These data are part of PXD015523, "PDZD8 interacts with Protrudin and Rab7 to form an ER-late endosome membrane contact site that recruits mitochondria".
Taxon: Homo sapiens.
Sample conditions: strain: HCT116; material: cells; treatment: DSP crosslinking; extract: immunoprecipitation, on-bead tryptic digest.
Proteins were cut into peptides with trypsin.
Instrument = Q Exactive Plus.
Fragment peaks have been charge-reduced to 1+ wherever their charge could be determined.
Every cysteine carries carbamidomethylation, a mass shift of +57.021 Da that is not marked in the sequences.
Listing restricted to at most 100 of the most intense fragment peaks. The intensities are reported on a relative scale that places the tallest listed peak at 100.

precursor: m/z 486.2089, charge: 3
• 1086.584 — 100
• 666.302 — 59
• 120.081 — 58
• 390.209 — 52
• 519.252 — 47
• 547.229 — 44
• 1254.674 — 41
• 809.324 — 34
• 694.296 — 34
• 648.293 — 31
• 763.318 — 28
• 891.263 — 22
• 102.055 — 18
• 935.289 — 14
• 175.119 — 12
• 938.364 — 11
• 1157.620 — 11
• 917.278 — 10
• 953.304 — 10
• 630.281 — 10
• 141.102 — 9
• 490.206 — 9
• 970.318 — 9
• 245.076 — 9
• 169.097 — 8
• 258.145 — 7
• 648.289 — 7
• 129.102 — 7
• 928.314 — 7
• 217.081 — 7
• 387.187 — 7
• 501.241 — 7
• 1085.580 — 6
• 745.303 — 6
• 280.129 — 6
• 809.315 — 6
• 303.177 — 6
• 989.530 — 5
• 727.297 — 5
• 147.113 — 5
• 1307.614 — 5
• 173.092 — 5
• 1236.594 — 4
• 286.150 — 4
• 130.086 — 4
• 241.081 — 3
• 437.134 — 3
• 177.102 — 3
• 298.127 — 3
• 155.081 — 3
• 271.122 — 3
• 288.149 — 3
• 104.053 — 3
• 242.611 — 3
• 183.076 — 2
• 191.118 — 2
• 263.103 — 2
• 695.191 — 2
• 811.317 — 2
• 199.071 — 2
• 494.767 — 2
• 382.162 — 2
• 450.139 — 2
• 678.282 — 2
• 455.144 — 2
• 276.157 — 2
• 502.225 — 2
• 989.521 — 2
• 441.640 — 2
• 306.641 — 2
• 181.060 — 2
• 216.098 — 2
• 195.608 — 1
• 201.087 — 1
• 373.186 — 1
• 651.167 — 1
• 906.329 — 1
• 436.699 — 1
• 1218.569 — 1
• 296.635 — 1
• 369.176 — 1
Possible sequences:
#1 MRSDGFDEESQR 99%
Modifications: none | Calculated mass: 1455.6049 Da | Intensity explained: 57% | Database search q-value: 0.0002 | From protein: Uncharacterized protein NKAPD1 (NKAPD1, Q6ZUT1) | Location: 59-70 | Taxon: Homo sapiens | Measured neutral mass: 1455.605 Da | Order taken from the database: M1-R2, S3-D4
What each peak is: 102.055: immonium E, 104.053: immonium M, 120.081: immonium F, 175.119: y1, 195.608: y3++, 199.071: internal ES-H2O, 216.098: internal SQ, 217.081: internal ES, 245.076: internal DE, 263.103: internal FD, 271.122: b2-NH3, 286.150: y2-NH3, 288.149: b2, 303.177: y2, 373.186: y3-NH3, 382.162: y6++, 390.209: y3, 490.206: b4, 501.241: y4-H2O, 502.225: y4-NH3, 519.252: y4, 547.229: b5, 630.281: y5-H2O, 648.293: y5, 666.302: a6, 694.296: b6, 745.303: y6-H2O, 763.318: y6, 809.324: b7, 938.364: b8